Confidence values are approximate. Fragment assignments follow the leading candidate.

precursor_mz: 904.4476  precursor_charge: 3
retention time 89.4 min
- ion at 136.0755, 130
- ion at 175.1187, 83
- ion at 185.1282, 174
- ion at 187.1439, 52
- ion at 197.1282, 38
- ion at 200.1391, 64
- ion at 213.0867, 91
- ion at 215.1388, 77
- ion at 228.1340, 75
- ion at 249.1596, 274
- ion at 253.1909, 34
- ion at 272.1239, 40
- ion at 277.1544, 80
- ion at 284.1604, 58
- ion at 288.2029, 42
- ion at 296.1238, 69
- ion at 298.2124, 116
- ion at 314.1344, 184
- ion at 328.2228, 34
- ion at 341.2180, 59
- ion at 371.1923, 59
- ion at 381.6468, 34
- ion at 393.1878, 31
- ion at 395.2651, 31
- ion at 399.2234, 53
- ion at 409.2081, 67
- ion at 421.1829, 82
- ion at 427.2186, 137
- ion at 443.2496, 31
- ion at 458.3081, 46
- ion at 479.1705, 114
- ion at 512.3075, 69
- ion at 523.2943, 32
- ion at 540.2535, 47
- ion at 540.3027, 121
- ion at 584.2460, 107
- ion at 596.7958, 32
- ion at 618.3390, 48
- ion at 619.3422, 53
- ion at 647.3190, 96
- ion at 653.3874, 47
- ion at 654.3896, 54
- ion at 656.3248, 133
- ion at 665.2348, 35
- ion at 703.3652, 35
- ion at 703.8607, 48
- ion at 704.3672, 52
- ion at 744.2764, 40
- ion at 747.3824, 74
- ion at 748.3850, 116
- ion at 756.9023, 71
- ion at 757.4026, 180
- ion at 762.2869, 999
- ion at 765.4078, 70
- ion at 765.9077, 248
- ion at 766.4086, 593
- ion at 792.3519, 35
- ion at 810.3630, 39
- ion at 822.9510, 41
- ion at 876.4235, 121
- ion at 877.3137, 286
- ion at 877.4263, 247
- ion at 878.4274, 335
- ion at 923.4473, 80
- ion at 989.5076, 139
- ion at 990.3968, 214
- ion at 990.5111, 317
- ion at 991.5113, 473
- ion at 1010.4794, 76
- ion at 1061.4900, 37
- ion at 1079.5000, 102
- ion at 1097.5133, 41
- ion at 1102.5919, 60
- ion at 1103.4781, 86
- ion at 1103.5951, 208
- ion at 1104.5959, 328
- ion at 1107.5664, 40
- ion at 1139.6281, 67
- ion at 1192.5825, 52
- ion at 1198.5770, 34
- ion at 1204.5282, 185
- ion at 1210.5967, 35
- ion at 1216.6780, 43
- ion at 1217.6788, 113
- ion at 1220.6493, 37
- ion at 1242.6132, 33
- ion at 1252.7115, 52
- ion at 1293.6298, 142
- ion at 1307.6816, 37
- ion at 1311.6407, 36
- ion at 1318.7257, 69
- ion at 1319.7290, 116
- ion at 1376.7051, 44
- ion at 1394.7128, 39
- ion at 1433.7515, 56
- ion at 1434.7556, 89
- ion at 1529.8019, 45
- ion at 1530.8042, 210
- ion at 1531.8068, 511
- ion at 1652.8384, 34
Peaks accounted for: {"y3 +HYC[Carbamidomethyl]": 479.1705, "y5 +GE": 665.2348, "y6 +P": 762.2869, "y6(2+)": 381.6468, "y7 +D": 877.3137, "y8 +L": 990.3968, "y9 +L": 1103.4781, "y10 +T": 1204.5282, "b2 +LA": 185.1282, "b3 +L": 298.2124, "b4 +P": 395.2651, "b11": 1107.5664, "b12 +L": 1220.6493, "b13 +S": 1307.6816, "b14 +S": 1394.7128, "y6-H2O": 744.2764, "b14-H2O": 1376.7051, "internal ITL": 328.2228, "internal PGEH": 421.1829, "internal TLLD": 443.2496, "internal PGEHY": 584.2460, "Imm-Y": 136.0755}
Peptide matches:
#1 LALPPPTENSSLSSITLLDPGEHYC[Carbamidomethyl] 99%
Chemical formula: C119H187N29O41S; Bond coverage: 14 of 24; Order taken from the database: L1-A2, P5-S11, G21-E22, H23-C25

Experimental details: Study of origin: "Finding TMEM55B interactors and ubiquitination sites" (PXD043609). The sample was sourced from Homo sapiens. The sample: strain: U2OS; material: cells; genotype: overexpression of TMEM55B-GFP; extract: GFP immunoprecipitation, gel bands. The proteins were cleaved with trypsin. Acquired on Orbitrap Fusion Lumos with HCD.